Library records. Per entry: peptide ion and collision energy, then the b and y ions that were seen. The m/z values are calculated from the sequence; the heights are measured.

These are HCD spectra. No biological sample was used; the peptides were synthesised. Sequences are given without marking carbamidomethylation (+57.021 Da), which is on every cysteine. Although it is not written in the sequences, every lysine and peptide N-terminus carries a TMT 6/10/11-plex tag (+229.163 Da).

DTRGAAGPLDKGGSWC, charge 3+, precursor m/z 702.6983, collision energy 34
179.048;529 = y1
301.677;160 = b3++
330.187;70 = b4++
345.197;699 = b1
365.128;210 = y2
365.706;80 = b5++
401.224;110 = b6++
429.735;200 = b7++
446.245;30 = b2
452.160;20 = y3
478.262;140 = b8++
534.804;100 = b9++
592.317;999 = b10++
602.346;30 = b3
624.816;40 = y9++
653.327;20 = y10++
659.367;10 = b4
730.405;20 = b5
770.946;40 = b11++
799.457;20 = b12++
801.442;40 = b6
827.967;40 = b13++
858.463;50 = b7
871.484;70 = b14++
881.449;250 = y15++
923.461;200 = y6
955.516;20 = b8
964.523;10 = b15++
1038.488;60 = y7
1151.572;20 = y8
1183.627;70 = b10
1248.624;20 = y9
1305.646;10 = y10

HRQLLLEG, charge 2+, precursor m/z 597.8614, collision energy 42
367.229;198 = b1
382.740;999 = b4++
439.282;916 = b5++
495.824;416 = b6++
523.330;146 = b2
560.345;270 = b7++
651.389;104 = b3
764.473;208 = b4
828.494;104 = y7
877.557;281 = b5

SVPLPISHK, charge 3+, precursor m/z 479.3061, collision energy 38
300.687;240 = y3++
317.202;90 = b1
357.229;20 = y4++
376.276;529 = y1
405.755;160 = y5++
416.271;999 = b2
513.335;340 = y2
600.367;579 = y3
626.407;999 = b4
713.451;120 = y4
723.460;20 = b5
810.503;140 = y5
836.544;40 = b6
923.576;20 = b7